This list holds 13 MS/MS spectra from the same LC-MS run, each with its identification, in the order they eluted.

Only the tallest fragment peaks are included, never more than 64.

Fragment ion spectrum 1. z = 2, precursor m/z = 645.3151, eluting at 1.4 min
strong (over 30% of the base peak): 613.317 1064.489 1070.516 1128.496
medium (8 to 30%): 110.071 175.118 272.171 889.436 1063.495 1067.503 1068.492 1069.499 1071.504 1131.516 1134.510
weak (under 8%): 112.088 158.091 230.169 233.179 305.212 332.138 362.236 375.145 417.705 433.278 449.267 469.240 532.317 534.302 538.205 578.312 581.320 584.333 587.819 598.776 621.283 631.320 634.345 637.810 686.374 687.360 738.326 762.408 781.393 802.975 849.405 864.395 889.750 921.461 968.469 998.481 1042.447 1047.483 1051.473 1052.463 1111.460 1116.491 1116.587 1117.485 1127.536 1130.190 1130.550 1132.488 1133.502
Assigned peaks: 175.12 = y(1); 621.28 = y(6); 362.24 = b(1); 449.27 = b(2); 968.47 = b(8); 158.09 = y(1)-NH3; 864.40 = y(9)-CH4SO; 584.33 = a(3); 613.32 = parent-CH4SO++; 112.09 = immonium R-NH3; 305.21 = tag ion
Peptide: (+304.21)-GSYGNGGAM(+15.99)R [90%]
Calculated monoisotopic mass: 1288.6155 Da
Mass error: +0.1 ppm
Protein match: ADP-ribosylhydrolase ARH3 (ADPRS, Q9NX46)

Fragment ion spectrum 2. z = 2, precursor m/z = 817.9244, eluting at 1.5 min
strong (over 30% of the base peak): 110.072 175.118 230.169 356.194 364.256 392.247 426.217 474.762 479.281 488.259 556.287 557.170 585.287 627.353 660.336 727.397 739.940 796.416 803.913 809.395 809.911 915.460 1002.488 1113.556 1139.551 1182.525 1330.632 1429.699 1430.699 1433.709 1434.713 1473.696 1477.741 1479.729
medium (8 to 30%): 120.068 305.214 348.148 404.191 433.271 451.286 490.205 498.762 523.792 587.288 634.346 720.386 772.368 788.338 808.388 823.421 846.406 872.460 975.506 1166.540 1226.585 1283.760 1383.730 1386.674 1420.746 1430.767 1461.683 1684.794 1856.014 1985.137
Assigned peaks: 175.12 = y(1); 587.29 = y(7); 915.46 = y(11); 1002.49 = y(12); 392.25 = b(1); 479.28 = b(2); 720.39 = b(5); 1139.55 = y(14)-NH3; 1226.59 = y(15)-NH3; 364.26 = a(1); 451.29 = a(2); 305.21 = tag ion
Peptide: (+304.21)-SSPGSVAASPSGGGGR [90%]
Calculated monoisotopic mass: 1633.8345 Da
Mass error: -0.1 ppm
Protein match: Oxysterol-binding protein-related protein 10 (OSBPL10, Q9BXB5)

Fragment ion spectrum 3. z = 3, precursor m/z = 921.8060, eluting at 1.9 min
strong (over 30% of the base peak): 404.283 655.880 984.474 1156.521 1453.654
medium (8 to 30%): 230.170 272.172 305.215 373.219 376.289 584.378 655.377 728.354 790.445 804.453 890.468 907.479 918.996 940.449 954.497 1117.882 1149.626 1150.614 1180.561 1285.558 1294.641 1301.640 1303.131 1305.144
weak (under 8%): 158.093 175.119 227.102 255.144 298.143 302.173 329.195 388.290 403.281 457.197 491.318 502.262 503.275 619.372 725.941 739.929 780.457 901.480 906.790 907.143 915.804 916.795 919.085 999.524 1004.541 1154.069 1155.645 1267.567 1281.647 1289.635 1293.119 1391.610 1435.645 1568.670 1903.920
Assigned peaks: 175.12 = y(1); 272.17 = y(2); 373.22 = y(3); 502.26 = y(4); 728.35 = y(6); 984.47 = y(9); 1156.52 = y(11); 1285.56 = y(12); 1453.65 = y(14); 1568.67 = y(15); 1180.56 = y(20)++; 404.28 = b(1); 491.32 = b(2); 619.37 = b(3); 655.88 = b(7)++; 739.93 = b(9)++; 804.45 = b(10)++; 890.47 = b(12)++; 919.00 = b(13)++; 954.50 = b(14)++; 158.09 = y(1)-NH3; 255.14 = y(2)-NH3; 1267.57 = y(12)-H2O; 1435.65 = y(14)-H2O; 376.29 = a(1); 915.80 = parent-H2O+++; 227.10 = PE internal; 305.22 = tag ion
Peptide: (+304.21)-VSQGSK(+304.21)DPAEGDGAQPEETPR [99%]
Calculated monoisotopic mass: 2762.3968 Da
Mass error: -0.2 ppm
Protein match: Neutral alpha-glucosidase AB (GANAB, Q14697)

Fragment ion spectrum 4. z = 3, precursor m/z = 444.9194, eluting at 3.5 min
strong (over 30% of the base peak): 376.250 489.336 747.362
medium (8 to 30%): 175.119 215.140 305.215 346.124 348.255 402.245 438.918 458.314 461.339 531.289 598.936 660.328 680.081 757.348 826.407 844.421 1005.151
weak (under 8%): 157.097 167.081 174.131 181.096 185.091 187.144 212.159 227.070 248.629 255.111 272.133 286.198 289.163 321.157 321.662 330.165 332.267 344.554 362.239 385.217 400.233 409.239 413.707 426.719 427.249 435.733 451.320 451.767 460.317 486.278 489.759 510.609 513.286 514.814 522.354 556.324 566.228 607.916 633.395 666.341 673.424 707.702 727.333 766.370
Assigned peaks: 175.12 = y(1); 289.16 = y(2); 402.25 = y(3); 531.29 = y(4); 660.33 = y(5); 747.36 = y(6); 844.42 = y(7); 376.25 = b(1); 489.34 = b(2); 673.42 = b(4); 272.13 = y(2)-NH3; 385.22 = y(3)-NH3; 513.29 = y(4)-H2O; 321.66 = y(5)-H2O++; 826.41 = y(7)-H2O; 413.71 = y(7)-H2O++; 348.26 = a(1); 461.34 = a(2); 438.92 = parent-H2O+++; 157.10 = PS-CO internal; 167.08 = PS-H2O internal; 185.09 = PS internal; 346.12 = SEE internal; 305.22 = tag ion
Peptide: (+304.21)-ALPSEELNR [99%]
Calculated monoisotopic mass: 1331.7370 Da
Mass error: -0.4 ppm
Protein match: Eukaryotic translation initiation factor 4 gamma 1 (EIF4G1, Q04637)

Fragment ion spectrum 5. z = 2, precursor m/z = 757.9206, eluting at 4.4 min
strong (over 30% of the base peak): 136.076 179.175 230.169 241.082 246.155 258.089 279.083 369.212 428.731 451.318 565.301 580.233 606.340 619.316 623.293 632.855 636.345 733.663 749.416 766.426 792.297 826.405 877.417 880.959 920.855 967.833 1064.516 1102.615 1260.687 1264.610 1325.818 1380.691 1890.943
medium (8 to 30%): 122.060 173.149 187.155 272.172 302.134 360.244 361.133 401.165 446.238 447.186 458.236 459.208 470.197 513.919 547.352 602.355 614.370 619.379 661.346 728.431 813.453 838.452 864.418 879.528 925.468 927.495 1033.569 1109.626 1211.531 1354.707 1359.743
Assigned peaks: 451.32 = y(1); 766.43 = y(4); 879.53 = y(5); 565.30 = b(2); 636.35 = b(3); 749.42 = b(4); 1064.52 = b(7); 619.38 = y(3)-H2O
Peptide: (+304.21)-EMALEEGK(+304.21) [95%]
Calculated monoisotopic mass: 1513.8307 Da
Mass error: -2.7 ppm
Protein match: Regulator of G-protein signaling 3 (RGS3, P49796)

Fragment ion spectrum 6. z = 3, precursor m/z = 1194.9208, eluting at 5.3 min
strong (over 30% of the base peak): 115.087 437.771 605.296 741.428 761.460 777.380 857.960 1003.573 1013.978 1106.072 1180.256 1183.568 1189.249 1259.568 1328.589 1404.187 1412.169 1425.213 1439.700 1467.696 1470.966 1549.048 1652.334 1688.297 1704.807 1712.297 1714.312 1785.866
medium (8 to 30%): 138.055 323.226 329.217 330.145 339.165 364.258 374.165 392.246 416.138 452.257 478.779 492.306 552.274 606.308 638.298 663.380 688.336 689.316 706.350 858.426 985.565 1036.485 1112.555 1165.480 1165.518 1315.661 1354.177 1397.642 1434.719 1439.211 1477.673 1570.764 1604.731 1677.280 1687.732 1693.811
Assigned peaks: 605.30 = y(6); 706.35 = y(7); 777.38 = y(8); 1036.49 = y(10); 1165.52 = y(11); 1328.59 = y(12); 392.25 = b(1); 761.46 = b(5); 1003.57 = b(7); 1354.18 = b(19)++; 1439.21 = b(21)++; 1704.81 = b(27)++; 688.34 = y(7)-H2O; 689.32 = y(7)-NH3; 858.43 = y(9)-H2O; 985.57 = b(7)-H2O; 364.26 = a(1); 492.31 = a(3); 1189.25 = parent-NH3+++; 374.17 = ATNS internal
Peptide: (+304.21)-SGALQIESSEESDQGK(+304.21)YEC(+57.02)VATNSAGTR [90%]
Calculated monoisotopic mass: 3581.7401 Da
Mass error: +0.1 ppm
Protein match: Receptor-type tyrosine-protein phosphatase F (PTPRF, P10586)

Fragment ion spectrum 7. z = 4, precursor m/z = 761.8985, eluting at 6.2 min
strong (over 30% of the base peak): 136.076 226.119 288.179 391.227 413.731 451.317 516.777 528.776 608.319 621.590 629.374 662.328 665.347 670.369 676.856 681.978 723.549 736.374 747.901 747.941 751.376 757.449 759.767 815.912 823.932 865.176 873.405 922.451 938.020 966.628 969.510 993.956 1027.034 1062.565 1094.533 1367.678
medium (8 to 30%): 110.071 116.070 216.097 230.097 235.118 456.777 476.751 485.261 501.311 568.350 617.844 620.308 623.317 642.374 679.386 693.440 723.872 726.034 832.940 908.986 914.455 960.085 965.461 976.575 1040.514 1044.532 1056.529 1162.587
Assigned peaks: 501.31 = y(5); 629.37 = y(6); 969.51 = y(9); 485.26 = y(9)++; 1056.53 = y(10); 528.78 = y(10)++; 608.32 = b(3); 665.35 = b(4); 736.37 = b(5); 922.45 = b(7); 476.75 = y(9)-NH3++; 670.37 = PPQPHI internal; 110.07 = immonium H
Peptide: (+304.21)-DSTGAADPPQPHIVGIQSPDQQAALAR [90%]
Calculated monoisotopic mass: 3043.5648 Da
Mass error: +0.0 ppm
Protein match: Evolutionarily conserved signaling intermediate in Toll pathway, mitochondrial (ECSIT, Q9BQ95)

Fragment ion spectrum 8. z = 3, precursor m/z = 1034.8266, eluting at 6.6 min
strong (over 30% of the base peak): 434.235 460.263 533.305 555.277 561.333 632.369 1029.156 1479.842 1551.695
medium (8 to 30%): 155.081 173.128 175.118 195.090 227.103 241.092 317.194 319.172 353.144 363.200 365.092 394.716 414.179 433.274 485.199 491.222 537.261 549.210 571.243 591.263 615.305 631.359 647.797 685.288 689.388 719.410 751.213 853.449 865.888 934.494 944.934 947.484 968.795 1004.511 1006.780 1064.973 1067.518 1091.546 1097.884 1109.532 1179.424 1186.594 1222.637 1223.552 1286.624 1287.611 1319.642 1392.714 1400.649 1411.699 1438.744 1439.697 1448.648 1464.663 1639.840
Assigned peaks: 175.12 = y(1); 363.20 = y(3); 434.24 = y(4); 533.31 = y(5); 1464.66 = y(14); 1551.70 = y(15); 433.27 = b(2); 561.33 = b(4); 632.37 = b(5); 719.41 = b(6); 1109.53 = b(10); 1222.64 = b(11); 1286.62 = y(13)-CH4SO; 1004.51 = b(9)-H2O; 1091.55 = b(10)-H2O; 1319.64 = b(12)-H2O; 1029.16 = parent-NH3+++
Peptide: (+304.21)-GAGAASSTDSLDTLSNGPEGC(+57.02)M(+15.99)VAVATSR [90%]
Calculated monoisotopic mass: 3101.4566 Da
Mass error: +0.4 ppm
Protein match: Neurofilament heavy polypeptide (NEFH, P12036)

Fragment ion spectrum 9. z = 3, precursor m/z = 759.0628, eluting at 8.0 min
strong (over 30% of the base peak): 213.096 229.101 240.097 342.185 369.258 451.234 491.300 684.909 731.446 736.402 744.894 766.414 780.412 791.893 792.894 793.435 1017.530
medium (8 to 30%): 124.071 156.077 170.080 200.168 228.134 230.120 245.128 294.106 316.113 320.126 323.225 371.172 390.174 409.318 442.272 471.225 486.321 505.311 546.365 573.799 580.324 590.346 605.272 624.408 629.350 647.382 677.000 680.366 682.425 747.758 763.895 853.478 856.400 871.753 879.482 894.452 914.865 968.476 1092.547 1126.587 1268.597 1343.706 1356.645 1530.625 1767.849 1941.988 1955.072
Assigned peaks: 369.26 = b(1)++; 491.30 = b(3)++; 744.89 = b(7)++; 780.41 = b(8)++; 894.45 = b(10)++; 228.13 = y(2)-H2O
Peptide: (+304.21)-K(+304.21)EDYNETAPMLEQV [90%]
Calculated monoisotopic mass: 2274.1699 Da
Mass error: -1.5 ppm
Protein match: Isoform 2 of PHD finger protein 20-like protein 1 (PHF20L1, A8MW92-2)

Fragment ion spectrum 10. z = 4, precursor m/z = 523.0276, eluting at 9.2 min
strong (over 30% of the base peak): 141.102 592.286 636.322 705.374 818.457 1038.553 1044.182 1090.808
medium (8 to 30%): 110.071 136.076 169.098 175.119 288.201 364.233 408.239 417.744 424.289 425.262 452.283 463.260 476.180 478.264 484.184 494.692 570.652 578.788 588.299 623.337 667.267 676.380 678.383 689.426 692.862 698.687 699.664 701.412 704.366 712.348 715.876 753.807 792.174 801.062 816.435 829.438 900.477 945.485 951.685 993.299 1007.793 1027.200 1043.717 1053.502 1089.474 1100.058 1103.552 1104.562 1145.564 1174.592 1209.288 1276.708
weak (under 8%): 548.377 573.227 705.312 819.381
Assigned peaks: 175.12 = y(1); 288.20 = y(2); 425.26 = y(3); 701.41 = y(5); 816.44 = y(6); 945.49 = y(7); 1103.55 = y(9); 1174.59 = y(10); 636.32 = y(11)++; 692.86 = y(12)++; 592.29 = b(3); 705.37 = b(4); 818.46 = b(5); 408.24 = y(3)-NH3; 578.79 = y(10)-H2O++; 141.10 = PA-CO internal; 169.10 = PA internal; 364.23 = IHI internal; 110.07 = immonium H; 136.08 = immonium Y; 1104.56 = y(9) iso1
Peptide: (+304.21)-GDDLLPAGTEDYIHIR [99%]
Calculated monoisotopic mass: 2088.0812 Da
Mass error: +0.0 ppm

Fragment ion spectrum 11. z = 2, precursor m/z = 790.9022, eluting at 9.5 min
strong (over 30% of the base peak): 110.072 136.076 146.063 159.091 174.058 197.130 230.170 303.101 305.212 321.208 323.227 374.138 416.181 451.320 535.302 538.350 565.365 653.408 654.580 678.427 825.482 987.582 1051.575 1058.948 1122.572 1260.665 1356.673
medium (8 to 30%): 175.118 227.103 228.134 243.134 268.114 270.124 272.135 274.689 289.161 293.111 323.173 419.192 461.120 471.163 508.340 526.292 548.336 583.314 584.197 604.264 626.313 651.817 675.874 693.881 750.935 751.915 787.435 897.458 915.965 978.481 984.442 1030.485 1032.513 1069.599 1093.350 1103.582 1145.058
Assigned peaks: 451.32 = y(1); 565.37 = y(2); 825.48 = y(4); 1051.58 = y(6); 526.29 = y(6)++; 583.31 = y(7)++; 174.06 = b(1); 303.10 = b(2); 416.18 = b(3); 548.34 = y(2)-NH3; 987.58 = y(6)-CH4SO; 146.06 = a(1); 305.21 = tag ion
Peptide: (+42.01)-MEINPEM(+15.99)LNK(+304.21) [99%]
Calculated monoisotopic mass: 1579.7911 Da
Mass error: -0.8 ppm
Protein match: Ubiquitin carboxyl-terminal hydrolase isozyme L1 (UCHL1, P09936)

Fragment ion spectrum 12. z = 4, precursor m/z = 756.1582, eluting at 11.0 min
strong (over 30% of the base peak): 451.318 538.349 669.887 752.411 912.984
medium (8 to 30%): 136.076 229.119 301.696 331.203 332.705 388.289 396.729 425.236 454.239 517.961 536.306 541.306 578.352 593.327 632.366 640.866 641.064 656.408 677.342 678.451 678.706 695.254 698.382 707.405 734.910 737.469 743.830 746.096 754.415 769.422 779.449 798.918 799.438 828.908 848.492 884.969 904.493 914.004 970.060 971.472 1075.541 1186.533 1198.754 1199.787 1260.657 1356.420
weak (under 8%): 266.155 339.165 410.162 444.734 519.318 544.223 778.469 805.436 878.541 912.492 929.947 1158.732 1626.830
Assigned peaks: 451.32 = y(1); 538.35 = y(2); 698.38 = y(3); 769.42 = y(4); 971.47 = y(6); 805.44 = b(4); 669.89 = b(6)++; 912.98 = b(10)++
Peptide: (+304.21)-EEEITK(+304.21)EEIDILSDAC(+57.02)SK(+304.21) [90%]
Calculated monoisotopic mass: 3020.6045 Da
Mass error: -0.3 ppm
Protein match: Mitochondrial proton/calcium exchanger protein (LETM1, O95202)

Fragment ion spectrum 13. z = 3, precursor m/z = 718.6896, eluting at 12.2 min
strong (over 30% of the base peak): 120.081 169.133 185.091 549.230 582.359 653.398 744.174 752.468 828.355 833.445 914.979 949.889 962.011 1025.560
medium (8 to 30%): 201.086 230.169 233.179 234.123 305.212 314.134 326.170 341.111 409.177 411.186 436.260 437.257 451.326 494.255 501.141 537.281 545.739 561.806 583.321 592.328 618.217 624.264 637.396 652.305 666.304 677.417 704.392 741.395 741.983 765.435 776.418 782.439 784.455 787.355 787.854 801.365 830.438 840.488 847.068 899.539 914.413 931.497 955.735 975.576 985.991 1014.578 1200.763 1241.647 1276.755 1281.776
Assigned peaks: 451.33 = y(1); 582.36 = y(2); 653.40 = y(3); 752.47 = y(4); 899.54 = y(5); 185.09 = b(2); 314.13 = b(3); 411.19 = b(4); 326.17 = EPV internal; 120.08 = immonium F; 305.21 = tag ion
Peptide: (+42.01)-AAEPVEDNC(+57.02)INFVAMK(+304.21) [99%]
Calculated monoisotopic mass: 2153.0458 Da
Mass error: +0.6 ppm
Protein match: Interleukin-18 (IL18, Q14116)

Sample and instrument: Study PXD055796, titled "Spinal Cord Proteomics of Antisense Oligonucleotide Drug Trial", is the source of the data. The sample under study is from Homo sapiens. Conditions of this sample: run type: fraction series; material: spinal cord tissue; extract: high-pH reversed-phase peptide fraction; fraction: 55. Enzyme used for proteolysis: trypsin. Spectra were recorded on Orbitrap Astral using HCD fragmentation.